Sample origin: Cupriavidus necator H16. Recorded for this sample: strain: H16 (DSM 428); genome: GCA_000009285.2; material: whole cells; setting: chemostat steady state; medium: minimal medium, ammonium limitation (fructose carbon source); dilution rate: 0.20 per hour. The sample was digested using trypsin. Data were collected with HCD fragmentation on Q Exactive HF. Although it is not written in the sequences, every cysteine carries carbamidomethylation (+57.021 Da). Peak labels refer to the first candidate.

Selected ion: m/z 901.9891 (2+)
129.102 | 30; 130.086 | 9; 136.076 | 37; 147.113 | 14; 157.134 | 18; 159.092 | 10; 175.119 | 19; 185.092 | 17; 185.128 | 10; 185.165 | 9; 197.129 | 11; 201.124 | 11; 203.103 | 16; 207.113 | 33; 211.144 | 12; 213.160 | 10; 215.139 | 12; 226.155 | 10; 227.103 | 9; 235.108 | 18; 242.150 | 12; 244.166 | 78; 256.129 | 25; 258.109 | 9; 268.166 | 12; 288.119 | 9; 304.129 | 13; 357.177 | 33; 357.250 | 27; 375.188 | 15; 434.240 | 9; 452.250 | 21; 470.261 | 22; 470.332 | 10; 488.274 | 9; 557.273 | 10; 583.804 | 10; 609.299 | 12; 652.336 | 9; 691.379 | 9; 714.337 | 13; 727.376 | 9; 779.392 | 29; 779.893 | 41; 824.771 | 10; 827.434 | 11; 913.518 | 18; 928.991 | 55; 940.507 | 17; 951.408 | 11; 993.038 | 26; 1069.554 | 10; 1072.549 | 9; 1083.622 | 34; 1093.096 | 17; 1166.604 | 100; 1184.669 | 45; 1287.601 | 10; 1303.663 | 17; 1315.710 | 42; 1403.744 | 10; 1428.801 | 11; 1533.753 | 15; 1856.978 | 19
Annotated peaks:
  129.102 y1-H2O
  130.086 y1-NH3
  147.113 y1
  159.092 immonium W
  185.092 b2-H2O
  203.103 b2
  226.155 y2-H2O
  244.166 y2
  256.129 b3-H2O
  357.177 b4-H2O
  357.250 y3
  375.188 b4
  470.261 b5-H2O
  470.332 y4
  488.274 b5
  557.273 internal-IEQW
  913.518 y7
  1083.622 y9
  1184.669 y10
  1315.710 y11
  1428.801 y12
Peptide: TTATLMTGIEQWLLPK
Match probability: 99%
Modifications: none
Formula: C82H135N19O24S
Monoisotopic mass: 1801.9648 Da
Precursor error: -0.6 ppm
Matched intensity: 39%
Cleavages seen: 10 of 15
From protein: Electron transfer flavoprotein-ubiquinone oxidoreductase (fixC, Q0KC07)
Protein's organism: Cupriavidus necator